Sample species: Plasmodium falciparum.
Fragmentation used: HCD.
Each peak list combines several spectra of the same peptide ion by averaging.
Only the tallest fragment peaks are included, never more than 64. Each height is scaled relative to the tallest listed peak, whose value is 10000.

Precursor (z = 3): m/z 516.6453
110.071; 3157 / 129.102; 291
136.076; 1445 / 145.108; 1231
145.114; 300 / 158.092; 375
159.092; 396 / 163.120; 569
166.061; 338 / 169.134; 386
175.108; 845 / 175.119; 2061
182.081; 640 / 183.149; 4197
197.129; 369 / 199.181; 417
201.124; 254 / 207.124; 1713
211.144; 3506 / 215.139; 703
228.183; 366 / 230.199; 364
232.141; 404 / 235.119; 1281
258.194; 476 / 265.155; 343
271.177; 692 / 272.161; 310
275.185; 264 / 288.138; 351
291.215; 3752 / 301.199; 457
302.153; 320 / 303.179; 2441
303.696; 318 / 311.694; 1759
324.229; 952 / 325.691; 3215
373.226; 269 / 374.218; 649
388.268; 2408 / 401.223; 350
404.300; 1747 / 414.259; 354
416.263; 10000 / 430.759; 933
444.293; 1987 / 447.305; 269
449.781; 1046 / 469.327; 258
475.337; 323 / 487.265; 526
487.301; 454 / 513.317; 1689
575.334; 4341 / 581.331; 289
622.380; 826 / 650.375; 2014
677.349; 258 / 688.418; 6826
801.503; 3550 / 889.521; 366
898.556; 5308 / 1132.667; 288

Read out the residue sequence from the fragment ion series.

Converting the precursor at m/z 516.6453 (3+) to neutral mass gives 1546.914 Da.

y series, read from the C-terminus, beginning at water plus a proton (19.018):
y1 175.119: +156.101 = R
y(n) 444.293: +269.174 = possibly L/I + R (order not shown)
y(n) 575.334: +131.041 = M
y(n) 688.418: +113.084 = L/I
y(n) 801.503: +113.085 = L/I
y(n) 898.556: +97.053 = P
y(n) 1132.667: +234.111 = possibly A + Y, or F + S, or H + P (order not shown)
From the last y ion up to MH+: 415.25 = an open gap

b ions in order from the N-terminus, measured from a proton (1.007):
b1 232.141: +231.134 = S with the terminal +144.10
b2 303.179: +71.038 = A
b3 416.263: +113.084 = L/I
b4 513.317: +97.054 = P
b5 650.375: +137.058 = H

Combined: (+144.10)-SALPHPLLM<269.174>R. These steps give only the mass of each gap. Any L could be I.

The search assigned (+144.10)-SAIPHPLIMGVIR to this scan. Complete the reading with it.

- GVI: calculated 269.174, observed 269.174
Its calculated mass is 1546.914 Da, and the precursor gives 1546.914.

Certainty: firm
Peak labels:
  110.071 Imm-H
  145.108 intact tag
  158.092 y1-NH3
  175.119 y1
  183.149 int IP-CO
  207.124 int PH-CO
  211.144 int IP
  232.141 b1
  235.119 int PH
  271.177 y2-NH3
  275.185 a2
  288.138 int MGV
  302.153 int IMG
  303.179 b2
  324.229 int PLI
  325.691 b5²⁺
  374.218 b6²⁺
  388.268 a3
  401.223 int IMGV
  416.263 b3
  430.759 b7²⁺
  444.293 y4
  449.781 y8²⁺
  487.301 b8²⁺
  513.317 b4
  575.334 y5
  581.331 b10²⁺
  622.380 a5
  650.375 b5
  688.418 y6
  801.503 y7
  898.556 y8
  1132.667 y10